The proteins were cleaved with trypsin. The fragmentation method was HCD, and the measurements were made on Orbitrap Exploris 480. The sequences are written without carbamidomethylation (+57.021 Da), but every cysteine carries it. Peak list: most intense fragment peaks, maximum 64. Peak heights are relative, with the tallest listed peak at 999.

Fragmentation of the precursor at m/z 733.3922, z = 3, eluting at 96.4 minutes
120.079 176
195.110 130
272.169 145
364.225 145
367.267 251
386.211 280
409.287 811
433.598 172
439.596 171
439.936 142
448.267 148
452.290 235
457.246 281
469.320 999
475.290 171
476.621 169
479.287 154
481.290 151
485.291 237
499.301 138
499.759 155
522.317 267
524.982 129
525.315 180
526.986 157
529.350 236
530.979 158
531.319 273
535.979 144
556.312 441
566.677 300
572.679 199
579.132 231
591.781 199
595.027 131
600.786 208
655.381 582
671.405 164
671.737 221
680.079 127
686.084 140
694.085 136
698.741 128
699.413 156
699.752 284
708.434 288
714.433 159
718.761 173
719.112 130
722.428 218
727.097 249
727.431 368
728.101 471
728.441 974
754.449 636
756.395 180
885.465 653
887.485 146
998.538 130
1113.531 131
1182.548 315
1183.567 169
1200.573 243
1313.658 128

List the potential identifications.
* RAGELSAAELDSLMVVVANPR | secure, 99%

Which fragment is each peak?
{"272.169": "y2", "386.211": "y3", "457.246": "y4", "499.759": "b10++", "556.312": "y5", "591.781": "b12-H2O++", "600.786": "b12++", "655.381": "y6", "754.449": "y7", "756.395": "b8", "1113.531": "b11", "1182.548": "b12-H2O", "1200.573": "b12", "1313.658": "b13"}